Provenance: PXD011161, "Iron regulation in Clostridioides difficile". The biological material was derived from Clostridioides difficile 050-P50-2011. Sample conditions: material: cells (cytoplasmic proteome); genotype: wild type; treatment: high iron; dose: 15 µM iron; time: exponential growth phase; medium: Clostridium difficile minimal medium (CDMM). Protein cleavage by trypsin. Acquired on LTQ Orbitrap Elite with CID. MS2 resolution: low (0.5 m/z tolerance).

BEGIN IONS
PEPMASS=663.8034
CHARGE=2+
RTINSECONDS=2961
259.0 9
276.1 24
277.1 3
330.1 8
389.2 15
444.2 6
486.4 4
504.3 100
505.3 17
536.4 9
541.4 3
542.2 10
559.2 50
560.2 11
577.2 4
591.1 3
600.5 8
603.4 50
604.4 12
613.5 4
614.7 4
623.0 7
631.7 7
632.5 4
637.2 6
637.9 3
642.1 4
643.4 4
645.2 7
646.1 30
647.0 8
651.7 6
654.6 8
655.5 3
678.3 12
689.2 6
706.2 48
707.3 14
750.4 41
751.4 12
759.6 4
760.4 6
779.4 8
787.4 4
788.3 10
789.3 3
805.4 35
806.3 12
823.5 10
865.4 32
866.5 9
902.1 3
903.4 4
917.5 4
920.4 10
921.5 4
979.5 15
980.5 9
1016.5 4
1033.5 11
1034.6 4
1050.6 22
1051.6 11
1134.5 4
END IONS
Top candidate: EM(ox)ANDFVDITR, probability 99%
Modifications: oxidation on M2
Molecular formula: C55H87N15O21S
Explained intensity: 70%
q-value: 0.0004
Order not fixed by the main ion series: E1-M2, T10-R11
Assigned peaks:
504.3	y4
559.2	b5-H2O
603.4	y5
706.2	b6-H2O
750.4	y6
805.4	b7-H2O
865.4	y7
276.1	y2
1050.6	y9
505.3	y4 iso1
979.5	y8
389.2	y3
604.4	y5 iso1
751.4	y6 iso1
1051.6	y9 iso1
1033.5	b9-H2O or y9-NH3
823.5	b7
920.4	b8-H2O
980.5	y8 iso1
259.0	b2-H2O
866.5	y7 iso1
330.1	b3-H2O
444.2	b4-H2O
577.2	b5
1134.5	b10-H2O
486.4	y4-H2O
921.5	b8-H2O iso1
277.1	b2